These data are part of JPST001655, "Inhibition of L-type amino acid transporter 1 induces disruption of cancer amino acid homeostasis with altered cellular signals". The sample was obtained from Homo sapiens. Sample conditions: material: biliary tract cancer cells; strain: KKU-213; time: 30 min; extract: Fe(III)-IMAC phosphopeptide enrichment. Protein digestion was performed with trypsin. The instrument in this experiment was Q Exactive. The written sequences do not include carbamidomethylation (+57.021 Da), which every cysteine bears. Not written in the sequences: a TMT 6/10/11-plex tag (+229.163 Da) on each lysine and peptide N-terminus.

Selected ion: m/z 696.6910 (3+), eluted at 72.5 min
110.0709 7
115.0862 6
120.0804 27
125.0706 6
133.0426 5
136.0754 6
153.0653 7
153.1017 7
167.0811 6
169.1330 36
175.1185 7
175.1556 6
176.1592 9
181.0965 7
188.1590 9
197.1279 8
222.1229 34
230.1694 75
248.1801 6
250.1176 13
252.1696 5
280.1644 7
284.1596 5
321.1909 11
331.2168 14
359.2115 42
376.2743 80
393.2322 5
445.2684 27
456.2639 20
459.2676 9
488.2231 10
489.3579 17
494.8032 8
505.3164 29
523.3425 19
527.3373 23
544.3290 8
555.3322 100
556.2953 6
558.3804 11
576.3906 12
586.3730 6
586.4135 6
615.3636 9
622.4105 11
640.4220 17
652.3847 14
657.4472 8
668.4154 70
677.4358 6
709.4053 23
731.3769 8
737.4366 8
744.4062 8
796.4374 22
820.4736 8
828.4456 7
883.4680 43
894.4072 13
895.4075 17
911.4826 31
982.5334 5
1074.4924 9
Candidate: EPVICT[+79.9663]PVSSGFEK
Confidence: near certain, 99%
Precursor error: +4.6 ppm | Bond coverage: 12 of 13 | Order not fixed by the main ion series: T6-P7
Peak identities:
376.2743 y1
505.3164 y2
652.3847 y3
709.4053 y4
796.4374 y5
883.4680 y6
982.5334 y7
359.2115 b1
456.2639 b2
555.3322 b3
668.4154 b4
828.4456 b5
911.4826 b6-H3PO4
331.2168 a1
527.3373 a3
640.4220 a4
169.1330 int PV-CO
197.1279 int PV
284.1596 int PVS
120.0804 F immonium
133.0426 C(cam) immonium
230.1694 cleaved tag